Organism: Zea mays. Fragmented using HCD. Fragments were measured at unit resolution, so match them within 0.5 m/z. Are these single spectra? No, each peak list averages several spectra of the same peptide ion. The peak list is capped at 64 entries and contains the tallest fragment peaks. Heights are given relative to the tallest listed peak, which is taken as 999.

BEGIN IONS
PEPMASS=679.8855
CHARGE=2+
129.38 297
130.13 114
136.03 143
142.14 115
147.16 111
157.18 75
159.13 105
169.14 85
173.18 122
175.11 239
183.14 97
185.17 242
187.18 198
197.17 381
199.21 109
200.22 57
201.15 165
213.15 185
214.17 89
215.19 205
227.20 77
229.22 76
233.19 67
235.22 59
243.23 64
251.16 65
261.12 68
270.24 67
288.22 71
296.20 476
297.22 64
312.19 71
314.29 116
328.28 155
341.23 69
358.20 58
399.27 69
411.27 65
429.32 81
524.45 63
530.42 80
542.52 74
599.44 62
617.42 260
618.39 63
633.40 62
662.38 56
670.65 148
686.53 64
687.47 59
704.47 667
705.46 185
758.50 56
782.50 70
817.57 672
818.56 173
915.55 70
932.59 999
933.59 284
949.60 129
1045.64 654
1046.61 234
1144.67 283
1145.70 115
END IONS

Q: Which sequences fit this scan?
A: LTVLDLSSNQLR 0.99

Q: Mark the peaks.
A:
mz,ion
175.11,y1
288.22,y2
530.42,y4
617.42,y5
704.47,y6
817.57,y7
932.59,y8
1045.64,y9
1144.67,y10
215.19,b2
314.29,b3
542.52,b5
157.18,y1-18
270.24,y2-18
599.44,y5-18
686.53,y6-18
197.17,b2-18
296.20,b3-18
524.45,b5-18
187.18,a2
618.39,y5 13C
705.46,y6 13C
818.56,y7 13C
933.59,y8 13C
1046.61,y9 13C
1145.70,y10 13C

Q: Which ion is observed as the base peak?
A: m/z 932.59, ion y8, the last 8 residues (DLSSNQLR), charge 1+.

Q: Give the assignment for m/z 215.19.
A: Identity of m/z 215.19: b2 - the first 2 residues (LT), charge 1+.